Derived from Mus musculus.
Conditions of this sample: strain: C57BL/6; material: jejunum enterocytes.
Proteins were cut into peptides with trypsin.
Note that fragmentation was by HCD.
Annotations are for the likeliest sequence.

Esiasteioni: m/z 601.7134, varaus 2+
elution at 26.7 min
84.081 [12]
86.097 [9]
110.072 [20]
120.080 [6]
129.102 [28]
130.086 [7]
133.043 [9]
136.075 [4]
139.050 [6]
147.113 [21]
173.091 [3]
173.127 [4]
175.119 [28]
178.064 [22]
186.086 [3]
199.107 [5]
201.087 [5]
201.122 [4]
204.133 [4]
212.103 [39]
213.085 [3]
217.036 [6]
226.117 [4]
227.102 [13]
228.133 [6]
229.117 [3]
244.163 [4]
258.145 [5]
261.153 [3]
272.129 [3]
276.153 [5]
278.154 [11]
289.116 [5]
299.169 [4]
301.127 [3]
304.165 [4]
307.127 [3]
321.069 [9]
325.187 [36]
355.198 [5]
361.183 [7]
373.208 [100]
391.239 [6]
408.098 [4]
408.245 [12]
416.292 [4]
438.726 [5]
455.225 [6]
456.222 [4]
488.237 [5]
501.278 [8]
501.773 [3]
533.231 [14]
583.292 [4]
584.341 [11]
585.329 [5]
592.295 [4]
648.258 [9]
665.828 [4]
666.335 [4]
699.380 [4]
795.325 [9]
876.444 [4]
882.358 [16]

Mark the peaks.
175.119: y1 +R
361.183: y3 +AD
533.231: y5 +GD
648.258: y6 +D
795.325: y7 +F
882.358: y8 +S
321.069: b2 +C[Carbamidomethyl]C[Carbamidomethyl]
408.098: b3 +S
133.043: a1
120.080: immonium F

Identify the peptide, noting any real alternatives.
C[Carbamidomethyl]C[Carbamidomethyl]SFDGDADR [99%]

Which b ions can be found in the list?
b2 and b3.